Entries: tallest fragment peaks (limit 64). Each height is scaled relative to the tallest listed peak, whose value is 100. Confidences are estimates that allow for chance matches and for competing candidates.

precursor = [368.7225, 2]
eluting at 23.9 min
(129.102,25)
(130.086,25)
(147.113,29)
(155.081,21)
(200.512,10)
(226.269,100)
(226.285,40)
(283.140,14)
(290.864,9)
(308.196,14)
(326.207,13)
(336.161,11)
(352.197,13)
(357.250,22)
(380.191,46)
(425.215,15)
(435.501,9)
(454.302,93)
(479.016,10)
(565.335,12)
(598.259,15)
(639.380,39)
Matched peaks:
mz,ion
454.30,y4
380.19,b4
639.38,y6
147.11,y1
129.10,y1-H2O
130.09,y1-NH3
357.25,y3
155.08,b2
283.14,b3
308.20,internal PPL
352.20,a4
565.34,y5-NH3
Sequences that fit:
- PGQPPLK (almost certain, 99%)
Modified residues: none | Precursor error: +3.4 ppm | Bond coverage: 5 of 6 | Neutral mass: 735.430 Da | Order taken from the database: P5-L6

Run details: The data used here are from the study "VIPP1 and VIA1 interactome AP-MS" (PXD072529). Organisms in this study: Synechocystis sp. PCC 6803 and Chlamydomonas reinhardtii. Experimental condition: extract: co-immunoprecipitation eluate, in-gel trypsin digest. Protease: trypsin. The fragmentation method was HCD.